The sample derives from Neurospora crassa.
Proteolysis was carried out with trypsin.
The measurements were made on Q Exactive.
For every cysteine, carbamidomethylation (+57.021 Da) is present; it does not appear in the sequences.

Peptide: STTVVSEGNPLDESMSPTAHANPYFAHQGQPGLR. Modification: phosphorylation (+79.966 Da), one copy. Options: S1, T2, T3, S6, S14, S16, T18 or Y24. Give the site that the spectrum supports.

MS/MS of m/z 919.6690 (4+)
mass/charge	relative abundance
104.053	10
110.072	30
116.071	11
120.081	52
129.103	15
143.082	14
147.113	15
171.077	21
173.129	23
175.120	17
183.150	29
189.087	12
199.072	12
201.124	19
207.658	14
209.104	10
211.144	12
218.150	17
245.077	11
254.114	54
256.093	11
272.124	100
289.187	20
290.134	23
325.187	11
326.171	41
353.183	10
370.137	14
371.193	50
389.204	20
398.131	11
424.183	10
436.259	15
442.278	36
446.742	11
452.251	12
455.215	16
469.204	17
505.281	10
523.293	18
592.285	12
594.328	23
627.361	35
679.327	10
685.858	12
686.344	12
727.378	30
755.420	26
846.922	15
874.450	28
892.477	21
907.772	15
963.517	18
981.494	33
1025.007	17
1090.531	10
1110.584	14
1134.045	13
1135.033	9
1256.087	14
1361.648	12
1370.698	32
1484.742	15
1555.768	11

Site: S6. Peptide: STTVVS(+79.97)EGNPLDESMSPTAHANPYFAHQGQPGLR. Evidence: b3 at 290.134 and b4 at 389.204. Fits S6. Does not fit T3. With the modification on S6 there is a fit to b2 at 189.087, b3 at 290.134 and b4 at 389.204; with it on T2 there is not. The signal assigned to b2 at 189.087, b3 at 290.134 and b4 at 389.204 is compatible with S6 and not with S1.

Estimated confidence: 95%
Assignments:
imm. M 104.053
imm. H 110.072
imm. F 120.081
b2-H2O 171.077
internal TV-CO 173.129
y1 175.120
internal PL-CO 183.150
b2 189.087
internal TV 201.124
internal AH 209.104
internal PL 211.144
internal DE 245.077
b3-H2O 272.124
b3 290.134
internal NPL 325.187
internal PLD 326.171
b4-H2O 371.193
b4 389.204
y4 442.278
y8^2 446.742
internal PLDE 455.215
internal PTAHAN 592.285
y6 627.361
y12^2 685.858
b7-H3PO4 686.344
y7 755.420
y15^2 846.922
y8 892.477
y25^3 907.772
y9 963.517
y18^2 981.494
y19^2 1025.007
y20^2 1090.531
y10 1110.584
y21^2 1134.045
y23^2 1256.087
y12 1370.698
y13 1484.742
y14 1555.768